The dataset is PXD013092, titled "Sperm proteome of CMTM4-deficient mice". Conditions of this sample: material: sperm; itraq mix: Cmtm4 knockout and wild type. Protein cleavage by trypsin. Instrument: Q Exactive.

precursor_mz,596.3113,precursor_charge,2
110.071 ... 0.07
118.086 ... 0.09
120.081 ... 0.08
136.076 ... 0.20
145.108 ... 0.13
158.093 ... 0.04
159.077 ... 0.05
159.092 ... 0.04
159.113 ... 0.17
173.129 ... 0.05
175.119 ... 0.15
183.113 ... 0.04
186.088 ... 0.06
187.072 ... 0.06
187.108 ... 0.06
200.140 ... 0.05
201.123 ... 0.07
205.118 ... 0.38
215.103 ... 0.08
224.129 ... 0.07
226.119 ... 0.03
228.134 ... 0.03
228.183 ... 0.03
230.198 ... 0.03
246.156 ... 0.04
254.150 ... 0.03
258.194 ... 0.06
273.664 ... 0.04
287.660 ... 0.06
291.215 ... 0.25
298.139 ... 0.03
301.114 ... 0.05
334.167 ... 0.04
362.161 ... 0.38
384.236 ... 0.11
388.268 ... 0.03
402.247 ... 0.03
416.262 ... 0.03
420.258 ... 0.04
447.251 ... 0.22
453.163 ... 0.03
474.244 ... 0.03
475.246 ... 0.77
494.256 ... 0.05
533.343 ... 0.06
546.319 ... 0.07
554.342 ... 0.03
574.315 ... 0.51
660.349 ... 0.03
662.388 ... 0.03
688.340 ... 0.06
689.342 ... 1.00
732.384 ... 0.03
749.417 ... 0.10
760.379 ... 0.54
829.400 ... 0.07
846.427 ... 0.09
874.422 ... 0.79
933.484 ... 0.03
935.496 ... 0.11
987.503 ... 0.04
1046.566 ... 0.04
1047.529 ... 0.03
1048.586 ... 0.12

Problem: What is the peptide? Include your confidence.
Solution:
  [+144.1021]-GC[+57.0215]IVDANLSV	0.99

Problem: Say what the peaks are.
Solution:
mz,ion
689.342,b5
874.422,b7
475.246,b3
760.379,b6
574.315,b4
205.118,y2
362.161,b2
447.251,a3
145.108,tag ion
846.427,a7
118.086,y1
215.103,internal-VD
201.123,internal-LS
546.319,a4
186.088,internal-AN
187.072,internal-DA
187.108,y2-H2O
301.114,internal-DAN
200.140,internal-NL-CO
173.129,internal-LS-CO
159.077,internal-DA-CO
183.113,internal-LS-H2O
334.167,a2
158.093,internal-AN-CO
987.503,b8
228.134,internal-NL
732.384,a6

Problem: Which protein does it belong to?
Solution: Small ribosomal subunit protein eS6 (Rps6, P62754), residues 99 to 108.